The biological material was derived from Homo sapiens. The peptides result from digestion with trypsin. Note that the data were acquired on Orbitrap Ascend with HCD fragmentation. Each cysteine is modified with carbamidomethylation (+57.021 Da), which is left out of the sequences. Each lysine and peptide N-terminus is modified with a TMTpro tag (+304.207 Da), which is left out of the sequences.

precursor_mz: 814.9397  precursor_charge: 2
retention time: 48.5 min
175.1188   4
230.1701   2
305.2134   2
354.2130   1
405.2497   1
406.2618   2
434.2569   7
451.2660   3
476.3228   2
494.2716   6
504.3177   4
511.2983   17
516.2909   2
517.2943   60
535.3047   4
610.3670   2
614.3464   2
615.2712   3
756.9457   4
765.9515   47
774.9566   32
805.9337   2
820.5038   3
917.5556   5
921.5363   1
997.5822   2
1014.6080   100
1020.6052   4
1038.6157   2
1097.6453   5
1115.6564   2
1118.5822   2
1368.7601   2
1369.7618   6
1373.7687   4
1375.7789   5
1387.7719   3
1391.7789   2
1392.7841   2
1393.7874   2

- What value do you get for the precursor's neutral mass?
  The m/z less the proton mass (1.00728), all multiplied by 2, is 1627.865 Da.

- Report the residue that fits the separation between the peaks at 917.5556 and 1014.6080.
  Here the gap is 97.0524, a match for proline (P) with its residue mass of 97.0528.

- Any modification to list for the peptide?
  Modified: yes (phosphorylation on T2).

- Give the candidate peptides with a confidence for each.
  ET(+79.97)PPPLVPPAAR
ID confidence: 99%

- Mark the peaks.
  175.1188 (y1), 305.2134 (intact tag), 405.2497 (PPPL internal), 406.2618 (a1), 434.2569 (b1), 494.2716 (y5-NH3), 504.3177 (PPPLV internal), 511.2983 (y5), 517.2943 (b2-H3PO4), 610.3670 (y6), 614.3464 (b3-H3PO4), 615.2712 (b2), 765.9515 (p-H3PO4²⁺), 805.9337 (p-H2O²⁺), 820.5038 (y8), 917.5556 (y9), 921.5363 (b6-H3PO4), 997.5822 (y10-NH3), 1014.6080 (y10), 1020.6052 (b7-H3PO4), 1097.6453 (y11-H3PO4), 1118.5822 (b7)

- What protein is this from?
  Methylosome protein WDR77 (WDR77, Q9BQA1), residues 4 to 15.